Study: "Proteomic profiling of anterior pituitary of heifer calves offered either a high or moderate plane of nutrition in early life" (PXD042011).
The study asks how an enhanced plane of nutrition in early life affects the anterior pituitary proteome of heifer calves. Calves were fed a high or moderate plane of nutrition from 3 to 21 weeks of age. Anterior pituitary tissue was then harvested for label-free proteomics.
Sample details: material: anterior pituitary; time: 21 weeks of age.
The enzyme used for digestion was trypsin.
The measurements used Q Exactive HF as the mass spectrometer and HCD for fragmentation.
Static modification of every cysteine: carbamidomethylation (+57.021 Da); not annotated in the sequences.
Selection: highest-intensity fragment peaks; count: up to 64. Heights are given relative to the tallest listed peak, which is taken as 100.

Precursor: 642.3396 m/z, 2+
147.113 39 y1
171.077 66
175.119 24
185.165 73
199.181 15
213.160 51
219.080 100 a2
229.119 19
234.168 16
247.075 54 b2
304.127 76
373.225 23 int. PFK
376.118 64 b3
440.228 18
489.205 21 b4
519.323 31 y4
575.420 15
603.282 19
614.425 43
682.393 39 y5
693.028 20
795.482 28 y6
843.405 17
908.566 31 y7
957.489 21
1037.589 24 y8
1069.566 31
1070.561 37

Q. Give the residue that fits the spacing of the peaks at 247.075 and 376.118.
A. Gap of 129.043 observed, consistent with residue mass 129.043 for glutamate (E).

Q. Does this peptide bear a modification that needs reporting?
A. Modifications to report: none.

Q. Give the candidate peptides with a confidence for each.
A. DMELIYPFKK
Posterior probability: 99%

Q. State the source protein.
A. Epoxide hydrolase 1 (EPHX1, A0A3Q1M9R4), residues 337 to 346.

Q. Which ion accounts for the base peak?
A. The ion a2 gives the peak at m/z 219.080; it corresponds to the first 2 residues (DM), charge 1+, minus CO.

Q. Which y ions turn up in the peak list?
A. y1, y4, y5, y6, y7 and y8.